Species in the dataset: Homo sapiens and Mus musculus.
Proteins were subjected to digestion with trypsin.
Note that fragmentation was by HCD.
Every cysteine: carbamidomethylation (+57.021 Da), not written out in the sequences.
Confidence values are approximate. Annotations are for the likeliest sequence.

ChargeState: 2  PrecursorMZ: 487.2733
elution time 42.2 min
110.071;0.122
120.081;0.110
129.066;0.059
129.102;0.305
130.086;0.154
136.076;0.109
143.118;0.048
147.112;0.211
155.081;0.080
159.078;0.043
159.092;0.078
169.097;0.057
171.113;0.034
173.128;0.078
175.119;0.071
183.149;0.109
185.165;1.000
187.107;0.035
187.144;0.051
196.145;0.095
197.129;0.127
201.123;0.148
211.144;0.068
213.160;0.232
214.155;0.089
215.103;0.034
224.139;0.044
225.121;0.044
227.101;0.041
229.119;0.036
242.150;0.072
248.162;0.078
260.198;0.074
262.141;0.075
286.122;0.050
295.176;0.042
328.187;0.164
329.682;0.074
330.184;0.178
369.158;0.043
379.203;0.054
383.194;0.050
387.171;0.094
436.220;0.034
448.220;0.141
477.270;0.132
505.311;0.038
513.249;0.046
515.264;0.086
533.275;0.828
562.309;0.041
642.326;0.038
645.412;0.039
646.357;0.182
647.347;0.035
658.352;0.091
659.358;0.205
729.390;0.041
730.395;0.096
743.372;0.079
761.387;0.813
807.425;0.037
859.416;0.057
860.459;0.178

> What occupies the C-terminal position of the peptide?
Lysine, symbol K.

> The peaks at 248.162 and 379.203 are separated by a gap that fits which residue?
They sit 131.041 apart, and that matches methionine (M) (residue mass 131.040).

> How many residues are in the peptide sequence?
Number of residues: 9.

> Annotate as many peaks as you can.
y1 +K = 147.112; y2 +T = 248.162; y3 +M = 379.203; y4 +G = 436.220; y5 +P = 533.275; y6 +L = 646.357; y7 +D = 761.387; y8 +V = 860.459; b2 +LV = 213.160; b3 +D = 328.187; y1-H2O = 129.102; y1-NH3 = 130.086; y5-H2O = 515.264; y7-H2O = 743.372; a2 = 185.165; int(PG) = 155.081; int(LP-CO) = 183.149; int(VD-CO) = 187.107; int(DL-CO) = 201.123; int(LP) = 211.144; int(VD) = 215.103; int(DL) = 229.119; int(PGM) = 286.122; int(DLPG) = 383.194; int(PGMT) = 387.171

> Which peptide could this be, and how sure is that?
LVDLPGMTK
Probability: 0.99
Runners-up: -

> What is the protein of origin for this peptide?
Dynamin-1 (DNM1, Q05193, Homo sapiens), residues 134 to 142; it is shared, with other genes numbering 3.

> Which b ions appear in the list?
b2 and b3.

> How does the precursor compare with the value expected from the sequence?
Using the theoretical m/z of 487.2730, one obtains an error of +0.7 ppm.

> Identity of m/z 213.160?
m/z 213.160 represents b2, namely the first 2 residues (LV), charge 1+.